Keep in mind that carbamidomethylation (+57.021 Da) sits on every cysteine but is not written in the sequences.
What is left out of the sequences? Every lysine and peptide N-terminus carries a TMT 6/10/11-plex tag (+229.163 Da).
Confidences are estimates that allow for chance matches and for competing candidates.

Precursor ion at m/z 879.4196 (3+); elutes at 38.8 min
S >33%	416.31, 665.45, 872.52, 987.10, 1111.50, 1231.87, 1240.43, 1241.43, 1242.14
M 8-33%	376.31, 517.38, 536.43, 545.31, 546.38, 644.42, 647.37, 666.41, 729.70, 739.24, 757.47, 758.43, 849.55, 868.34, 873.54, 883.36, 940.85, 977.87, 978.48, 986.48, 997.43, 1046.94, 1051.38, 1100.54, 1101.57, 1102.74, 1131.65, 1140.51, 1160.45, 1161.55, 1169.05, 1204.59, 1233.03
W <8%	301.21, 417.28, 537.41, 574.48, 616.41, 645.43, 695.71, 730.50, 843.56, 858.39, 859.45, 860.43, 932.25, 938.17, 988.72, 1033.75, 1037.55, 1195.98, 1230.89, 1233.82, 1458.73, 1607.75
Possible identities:
- ADEVLDCQSNQNRPDECK, probability 99%
Modifications: only the fixed ones | Elemental formula: C100[13C]8H176N30[15N]2O40S2 | Theoretical neutral mass: 2635.2372 Da | Error: -0.1 ppm | Share of listed intensity explained: 51% | Backbone bonds with an ion: 13 of 17 | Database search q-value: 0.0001 | Source protein: Protein PRR14L (PRR14L, Q5THK1) | Position in protein: 966-983 | Protein's organism: Homo sapiens | Measured neutral mass: 2635.237 Da
Ion assignments: {"301.21": "b1", "376.31": "y1", "416.31": "b2", "417.28": "b2 M+1", "517.38": "a3 or y6++", "536.43": "y2", "537.41": "y2 M+1", "545.31": "b3", "546.38": "b3 M+1", "574.48": "y7++", "616.41": "a4", "644.42": "b4", "645.43": "b4 M+1", "647.37": "y3-H2O", "665.45": "y3", "666.41": "y3 M+1", "695.71": "y9++", "739.24": "y10++", "757.47": "b5", "758.43": "b5 M+1", "859.45": "y5-H2O", "860.43": "y5-NH3", "872.52": "b6", "873.54": "b6 M+1", "883.36": "y12++", "940.85": "y13++", "986.48": "b15++", "997.43": "y14++", "1033.75": "y6", "1037.55": "y15-H2O++", "1046.94": "y15++", "1051.38": "b16++", "1111.50": "y16++", "1458.73": "y10-H2O"}

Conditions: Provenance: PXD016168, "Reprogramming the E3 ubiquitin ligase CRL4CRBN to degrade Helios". The sample was obtained from Homo sapiens. Experimental condition: run type: fraction series; strain: Jurkat; material: cells; health: T-cell acute lymphoblastic leukemia cell line; time: 4 hours; tmt channels: vehicle (DMSO) x3, ALV1 1 µM, ALV2 1 µM; fraction: 14. Proteins were subjected to digestion with trypsin. Instrument: Orbitrap Fusion Lumos; fragmentation: CID. Fragments were measured at unit resolution, so match them within 0.5 m/z.